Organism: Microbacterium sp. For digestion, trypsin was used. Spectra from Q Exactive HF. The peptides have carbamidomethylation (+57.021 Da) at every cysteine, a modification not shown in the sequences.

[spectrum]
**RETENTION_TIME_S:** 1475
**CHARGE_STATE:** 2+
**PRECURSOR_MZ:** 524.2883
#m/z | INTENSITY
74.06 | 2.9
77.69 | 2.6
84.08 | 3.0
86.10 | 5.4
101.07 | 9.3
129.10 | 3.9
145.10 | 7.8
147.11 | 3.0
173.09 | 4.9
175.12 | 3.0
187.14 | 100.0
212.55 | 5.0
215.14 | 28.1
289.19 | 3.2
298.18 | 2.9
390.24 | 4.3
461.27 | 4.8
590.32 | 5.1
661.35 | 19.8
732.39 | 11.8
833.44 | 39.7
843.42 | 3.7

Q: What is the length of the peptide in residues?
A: Its length is 11 residues.

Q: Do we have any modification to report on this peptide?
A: No reportable modification.

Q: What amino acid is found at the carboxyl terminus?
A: Lysine [K].

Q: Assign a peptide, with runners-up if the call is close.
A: TLTAAEATAAK, probability 0.99

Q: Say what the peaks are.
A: a1 at 74.06; K-NH3 immonium at 84.08; L/I immonium at 86.10; y1-H2O at 129.10; int. TA-CO at 145.10; y1 at 147.11; int. TA at 173.09; a2 at 187.14; b2 at 215.14; y3 at 289.19; b3-H2O at 298.18; y4 at 390.24; y5 at 461.27; y6 at 590.32; y7 at 661.35; y8 at 732.39; y9 at 833.44

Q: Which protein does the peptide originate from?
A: Phenylalanine--tRNA ligase beta subunit (pheT, A0AAJ5VDG8, Microbacterium maritypicum), residues 809 to 819 (not unique: other genes encoding it, 1).

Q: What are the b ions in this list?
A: b2.